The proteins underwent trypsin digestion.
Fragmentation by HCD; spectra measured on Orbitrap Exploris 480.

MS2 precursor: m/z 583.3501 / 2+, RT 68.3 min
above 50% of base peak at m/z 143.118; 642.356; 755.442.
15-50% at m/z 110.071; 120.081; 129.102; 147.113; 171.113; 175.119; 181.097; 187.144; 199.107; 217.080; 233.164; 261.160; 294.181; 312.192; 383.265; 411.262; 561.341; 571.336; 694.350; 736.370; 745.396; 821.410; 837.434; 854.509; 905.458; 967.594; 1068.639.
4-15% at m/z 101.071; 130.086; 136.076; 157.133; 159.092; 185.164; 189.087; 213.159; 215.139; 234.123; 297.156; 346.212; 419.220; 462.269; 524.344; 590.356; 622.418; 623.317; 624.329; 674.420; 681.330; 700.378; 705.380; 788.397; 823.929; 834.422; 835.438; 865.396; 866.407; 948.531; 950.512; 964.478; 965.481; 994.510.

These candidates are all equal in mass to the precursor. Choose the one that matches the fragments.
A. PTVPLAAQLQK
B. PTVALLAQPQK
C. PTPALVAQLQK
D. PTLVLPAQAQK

Option D.

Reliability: 99%
Fragment ions: 642.356 y6, 755.442 y7, 171.113 a2, 199.107 b2, 854.509 y8, 967.594 y9, 294.181 b3-18, 411.262 b4, 181.097 b2-18, 312.192 b3, 129.102 y1-18, 1068.639 y10, 147.113 y1, 383.265 a4, 101.071 Imm-Q, 524.344 b5, 346.212 y3, 297.156 int PAQ, 674.420 b7-18, 130.086 y1-17